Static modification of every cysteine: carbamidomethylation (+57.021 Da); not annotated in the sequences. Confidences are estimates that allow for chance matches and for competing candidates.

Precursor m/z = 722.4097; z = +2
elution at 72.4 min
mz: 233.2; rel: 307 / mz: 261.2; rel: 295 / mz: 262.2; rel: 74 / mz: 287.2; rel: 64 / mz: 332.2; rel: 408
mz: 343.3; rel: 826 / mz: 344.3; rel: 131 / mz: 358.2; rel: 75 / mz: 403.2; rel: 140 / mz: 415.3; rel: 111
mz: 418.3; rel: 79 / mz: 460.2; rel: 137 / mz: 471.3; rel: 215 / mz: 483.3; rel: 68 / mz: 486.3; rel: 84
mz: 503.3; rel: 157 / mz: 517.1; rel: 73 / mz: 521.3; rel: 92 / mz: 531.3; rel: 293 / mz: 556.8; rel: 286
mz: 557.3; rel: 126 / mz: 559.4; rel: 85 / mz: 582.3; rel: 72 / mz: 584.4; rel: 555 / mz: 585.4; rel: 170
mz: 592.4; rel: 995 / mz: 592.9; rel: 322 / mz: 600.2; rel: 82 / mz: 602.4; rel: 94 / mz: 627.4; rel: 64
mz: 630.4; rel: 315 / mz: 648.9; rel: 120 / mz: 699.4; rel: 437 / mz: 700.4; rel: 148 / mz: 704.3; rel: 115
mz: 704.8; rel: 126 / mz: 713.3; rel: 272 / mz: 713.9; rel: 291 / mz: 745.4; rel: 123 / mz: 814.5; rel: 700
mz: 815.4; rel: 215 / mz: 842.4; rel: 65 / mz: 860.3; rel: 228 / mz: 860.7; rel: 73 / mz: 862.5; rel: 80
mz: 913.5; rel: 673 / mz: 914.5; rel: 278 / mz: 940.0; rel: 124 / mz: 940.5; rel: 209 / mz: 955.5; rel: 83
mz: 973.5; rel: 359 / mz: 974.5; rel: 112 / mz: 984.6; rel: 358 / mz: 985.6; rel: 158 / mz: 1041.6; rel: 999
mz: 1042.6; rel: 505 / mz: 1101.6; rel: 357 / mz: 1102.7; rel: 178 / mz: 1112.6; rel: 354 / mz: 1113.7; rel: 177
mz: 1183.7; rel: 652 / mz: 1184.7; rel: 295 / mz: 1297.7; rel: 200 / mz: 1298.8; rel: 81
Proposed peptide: FLAAGAVDDLKPVK
Conf.: 99%
Elemental formula: C67H110N16O19 | Monoisotopic mass: 1442.8133 Da | Mass error: -5.9 ppm | Neutral mass: 1442.805 Da | Order taken from the database: P12-V13
Peak labels:
mz: 233.2; rel: 307; label: a2 / mz: 261.2; rel: 295; label: b2 / mz: 262.2; rel: 74; label: ? / mz: 287.2; rel: 64; label: ? / mz: 332.2; rel: 408; label: b3
mz: 343.3; rel: 826; label: y3 / mz: 344.3; rel: 131; label: ? / mz: 358.2; rel: 75; label: ? / mz: 403.2; rel: 140; label: b4 / mz: 415.3; rel: 111; label: ?
mz: 418.3; rel: 79; label: ? / mz: 460.2; rel: 137; label: b5 / mz: 471.3; rel: 215; label: y4 / mz: 483.3; rel: 68; label: ? / mz: 486.3; rel: 84; label: ?
mz: 503.3; rel: 157; label: a6 / mz: 517.1; rel: 73; label: ? / mz: 521.3; rel: 92; label: y10(2+) / mz: 531.3; rel: 293; label: b6 / mz: 556.8; rel: 286; label: y11(2+)
mz: 557.3; rel: 126; label: ? / mz: 559.4; rel: 85; label: ? / mz: 582.3; rel: 72; label: ? / mz: 584.4; rel: 555; label: y5 / mz: 585.4; rel: 170; label: y5+i
mz: 592.4; rel: 995; label: y12(2+) / mz: 592.9; rel: 322; label: ? / mz: 600.2; rel: 82; label: ? / mz: 602.4; rel: 94; label: a7 / mz: 627.4; rel: 64; label: ?
mz: 630.4; rel: 315; label: b7 / mz: 648.9; rel: 120; label: y13(2+) / mz: 699.4; rel: 437; label: y6 / mz: 700.4; rel: 148; label: y6+i / mz: 704.3; rel: 115; label: ?
mz: 704.8; rel: 126; label: ? / mz: 713.3; rel: 272; label: precursor-18(2+) / mz: 713.9; rel: 291; label: ? / mz: 745.4; rel: 123; label: b8 / mz: 814.5; rel: 700; label: y7
mz: 815.4; rel: 215; label: y7+i / mz: 842.4; rel: 65; label: b9-18 / mz: 860.3; rel: 228; label: b9 / mz: 860.7; rel: 73; label: ? / mz: 862.5; rel: 80; label: ?
mz: 913.5; rel: 673; label: y8 / mz: 914.5; rel: 278; label: y8+i / mz: 940.0; rel: 124; label: ? / mz: 940.5; rel: 209; label: ? / mz: 955.5; rel: 83; label: b10-18
mz: 973.5; rel: 359; label: b10 / mz: 974.5; rel: 112; label: b10+i / mz: 984.6; rel: 358; label: y9 / mz: 985.6; rel: 158; label: y9+i / mz: 1041.6; rel: 999; label: y10
mz: 1042.6; rel: 505; label: y10+i / mz: 1101.6; rel: 357; label: b11 / mz: 1102.7; rel: 178; label: b11+i / mz: 1112.6; rel: 354; label: y11 / mz: 1113.7; rel: 177; label: y11+i
mz: 1183.7; rel: 652; label: y12 / mz: 1184.7; rel: 295; label: y12+i / mz: 1297.7; rel: 200; label: b13 / mz: 1298.8; rel: 81; label: b13+i

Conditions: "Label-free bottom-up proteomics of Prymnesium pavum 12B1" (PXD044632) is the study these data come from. organism=Prymnesium parvum. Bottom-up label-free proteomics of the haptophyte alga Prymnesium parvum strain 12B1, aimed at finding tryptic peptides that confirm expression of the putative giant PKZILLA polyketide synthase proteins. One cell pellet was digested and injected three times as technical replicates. Recorded for this sample: strain: 12B1; material: lyophilized cell pellet; extract: tryptic peptides (urea/SDS lysate). The enzyme used for digestion was trypsin. Note that the data were acquired on Orbitrap Fusion with CID fragmentation. Expect fragment mass errors of up to 0.5 m/z.